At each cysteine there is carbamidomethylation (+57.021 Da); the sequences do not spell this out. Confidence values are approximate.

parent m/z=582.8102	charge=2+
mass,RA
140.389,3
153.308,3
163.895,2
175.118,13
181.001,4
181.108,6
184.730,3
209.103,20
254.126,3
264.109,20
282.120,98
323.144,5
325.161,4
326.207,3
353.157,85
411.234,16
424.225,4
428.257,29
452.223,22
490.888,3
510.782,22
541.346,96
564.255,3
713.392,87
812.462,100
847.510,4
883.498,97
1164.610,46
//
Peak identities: 175.12 [y1+] | 181.11 [int. HA-CO] | 209.10 [int. HA] | 254.13 [a3+] | 264.11 [b3-H2O+] | 282.12 [b3+] | 325.16 [a4+] | 353.16 [b4+] | 411.23 [y4-NH3+] | 428.26 [y4+] | 452.22 [b5+] | 510.78 [y10++] | 541.35 [y5+] | 713.39 [y7+] | 812.46 [y8+] | 883.50 [y9+] | 1164.61 [prec+]
Match: SGHAVGDIPGVR (0.99)
Mods: none
Calculated monoisotopic mass: 1163.6047 Da
Bond coverage: 7 of 11
Source protein: Small ribosomal subunit protein uS12 (rps-23, Q19877)
Observed mass: 1163.606 Da

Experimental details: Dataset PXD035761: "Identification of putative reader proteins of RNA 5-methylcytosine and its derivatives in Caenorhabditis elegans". Biological source: Caenorhabditis elegans. The sample: material: whole worm lysate, RNA bait pulldown; time: gravid adult; medium: NGM plates with E. coli HB101. The proteins had been digested by trypsin. Instrument | Q Exactive. Fragment m/z values are singly charged equivalents where a charge could be assigned, and as recorded otherwise.